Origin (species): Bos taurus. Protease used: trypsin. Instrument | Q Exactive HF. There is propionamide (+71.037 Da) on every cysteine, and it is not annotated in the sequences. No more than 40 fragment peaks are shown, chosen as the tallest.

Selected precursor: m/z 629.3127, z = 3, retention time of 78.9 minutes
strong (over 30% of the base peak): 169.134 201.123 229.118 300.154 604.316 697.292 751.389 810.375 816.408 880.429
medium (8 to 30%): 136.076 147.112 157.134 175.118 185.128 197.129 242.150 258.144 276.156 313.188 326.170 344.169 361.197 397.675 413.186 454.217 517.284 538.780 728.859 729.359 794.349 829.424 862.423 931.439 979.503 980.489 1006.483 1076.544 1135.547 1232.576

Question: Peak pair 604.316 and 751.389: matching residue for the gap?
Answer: A difference of 147.073 is observed; it matches phenylalanine (F), residue mass 147.068.

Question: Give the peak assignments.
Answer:
y1 +R	175.118
y2 +W	361.197
y4 +GV	517.284
y5 +S	604.316
y6 +F	751.389
y7 +E	880.429
y8 +V	979.503
y9 +P	1076.544
y9 2+	538.780
b5	697.292
b6 +I	810.375
b7 2+ +P	454.217
b8 +V	1006.483
b9 +E	1135.547
y2-NH3	344.169
y7-H2O	862.423
internal-PV-CO	169.134
internal-PV	197.129
internal-DIP	326.170
Y immonium	136.076

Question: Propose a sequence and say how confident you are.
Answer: YRDFDIPVEFSGVWR (almost certain, 99%)
Probable co-eluting peptide: DLAIQLGMLDPAEKDEK (3+), giving y1 147.112, b2 229.118, y2 276.156, b3 300.154, y7 816.408, y8 931.439, y11 1232.576